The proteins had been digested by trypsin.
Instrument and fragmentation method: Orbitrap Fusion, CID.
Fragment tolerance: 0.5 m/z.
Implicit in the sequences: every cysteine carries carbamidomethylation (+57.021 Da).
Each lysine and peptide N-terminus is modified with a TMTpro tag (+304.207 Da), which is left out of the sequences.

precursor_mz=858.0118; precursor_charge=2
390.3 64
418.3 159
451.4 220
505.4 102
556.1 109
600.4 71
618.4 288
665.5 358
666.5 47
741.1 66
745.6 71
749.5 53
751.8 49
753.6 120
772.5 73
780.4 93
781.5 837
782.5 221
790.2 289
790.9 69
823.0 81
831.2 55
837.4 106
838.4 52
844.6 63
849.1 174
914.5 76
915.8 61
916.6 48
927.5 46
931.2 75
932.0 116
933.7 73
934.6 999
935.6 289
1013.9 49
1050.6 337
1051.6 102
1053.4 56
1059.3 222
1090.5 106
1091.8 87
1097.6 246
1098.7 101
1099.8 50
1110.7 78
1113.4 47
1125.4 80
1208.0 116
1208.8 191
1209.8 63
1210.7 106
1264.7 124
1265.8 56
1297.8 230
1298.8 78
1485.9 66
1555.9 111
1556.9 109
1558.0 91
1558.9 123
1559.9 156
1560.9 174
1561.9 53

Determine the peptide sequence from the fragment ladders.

The 2+ precursor at m/z 858.0118 corresponds to a neutral mass of 1714.009 Da.

y series, read from the C-terminus, starting from water plus a proton (19.018):
y1 451.4: +432.4 = K(+304.21)
y3 665.5: +214.1 = a gap that may be D + V, or L/I + T (this step gives no order)
y4 780.4: +114.9 = D
y5 837.4: +57.0 = G
y6 934.6: +97.2 = P
y7 1097.6: +163.0 = Y
y8 1210.7: +113.1 = L/I
y9 1297.8: +87.1 = S
MH+ - last y ion: 417.2 = L/I with the terminal +304.21

Here is the b series, read from the N-terminus and starting from a proton (1.007):
b1 418.3: +417.3 = L/I with the terminal +304.21
b2 505.4: +87.1 = S
b3 618.4: +113.0 = L/I
b4 781.5: +163.1 = Y
b6 935.6: +154.1 = a gap that may be G + P (this step gives no order)
b7 1050.6: +115.0 = D
b9 1264.7: +214.1 = a gap that may be D + V, or L/I + T (this step gives no order)
Last b ion to whole peptide (MH+, less water): 432.3 = K(+304.21)

Sequence with mass gaps: LSLYPGD[gap 214.1]K. L is written for L/I.

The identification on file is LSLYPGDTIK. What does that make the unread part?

214.1: TI, 214.132 by calculation
The peptide's calculated mass is 1714.016 Da.

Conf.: 99%
Identified fragments:
y1	451.4
y3	665.5
y4	780.4
y5	837.4
y6	934.6
y7	1097.6
y8	1210.7
y9	1297.8
b1	418.3
b2	505.4
b3	618.4
b4	781.5
b6	935.6
b7	1050.6
b9	1264.7
b3-18	600.4
a1	390.3
p-18^2	849.1
y3 isotope	666.5
b4 isotope	782.5
y5 isotope	838.4
b7 isotope	1051.6
y7 isotope	1098.7
b9 isotope	1265.8
y9 isotope	1298.8